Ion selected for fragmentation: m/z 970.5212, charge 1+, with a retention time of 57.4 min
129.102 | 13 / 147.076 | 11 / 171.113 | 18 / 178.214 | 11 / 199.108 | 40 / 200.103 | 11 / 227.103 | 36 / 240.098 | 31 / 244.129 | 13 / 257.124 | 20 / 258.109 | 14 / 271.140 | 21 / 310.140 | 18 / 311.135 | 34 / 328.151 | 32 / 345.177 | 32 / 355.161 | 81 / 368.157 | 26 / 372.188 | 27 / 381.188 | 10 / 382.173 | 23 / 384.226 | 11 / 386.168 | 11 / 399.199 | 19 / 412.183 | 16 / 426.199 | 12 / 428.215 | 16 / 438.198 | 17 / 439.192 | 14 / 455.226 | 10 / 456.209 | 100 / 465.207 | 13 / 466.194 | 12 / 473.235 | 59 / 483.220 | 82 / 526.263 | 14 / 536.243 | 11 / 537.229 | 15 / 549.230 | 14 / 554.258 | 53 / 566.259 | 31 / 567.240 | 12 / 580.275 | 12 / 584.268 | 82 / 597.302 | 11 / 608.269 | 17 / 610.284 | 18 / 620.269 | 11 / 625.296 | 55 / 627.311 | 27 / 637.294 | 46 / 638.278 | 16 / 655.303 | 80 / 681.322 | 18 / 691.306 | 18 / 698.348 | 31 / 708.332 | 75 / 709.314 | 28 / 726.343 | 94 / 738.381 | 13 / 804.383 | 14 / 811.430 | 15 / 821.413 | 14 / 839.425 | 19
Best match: TPEQQAAIL, firm, 99%
Mods: none; Calculated mass: 969.5131 Da; Precursor error: +0.8 ppm; Share of listed intensity explained: 65%; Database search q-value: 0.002; Source protein: Interferon regulatory factor 9 (IRF9, Q00978); Species: Homo sapiens; Order taken from the database: T1-P2
Annotated peaks: 171.113 (a2) | 199.108 (b2) | 271.140 (int QAA) | 328.151 (b3) | 355.161 (int PEQ) | 368.157 (int EQQ-H2O) | 384.226 (int QAAI) | 386.168 (int EQQ) | 399.199 (int QQAA) | 428.215 (a4) | 438.198 (b4-H2O) | 456.209 (b4) | 483.220 (int PEQQ) | 554.258 (int PEQQA) | 566.259 (b5-H2O) | 567.240 (b5-NH3) | 584.268 (b5) | 625.296 (int PEQQAA) | 627.311 (a6) | 637.294 (b6-H2O) | 638.278 (b6-NH3) | 655.303 (b6) | 698.348 (a7) | 708.332 (b7-H2O) | 709.314 (b7-NH3) | 726.343 (b7) | 811.430 (a8) | 821.413 (b8-H2O) | 839.425 (b8)

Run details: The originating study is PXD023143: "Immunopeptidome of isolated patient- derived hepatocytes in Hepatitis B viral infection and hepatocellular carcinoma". Organism: Homo sapiens. Recorded for this sample: extract: HLA-I bound peptides (immunoprecipitation). These are peptides measured without any protease digest. The instrument was Orbitrap Fusion Lumos, and the fragmentation method was HCD.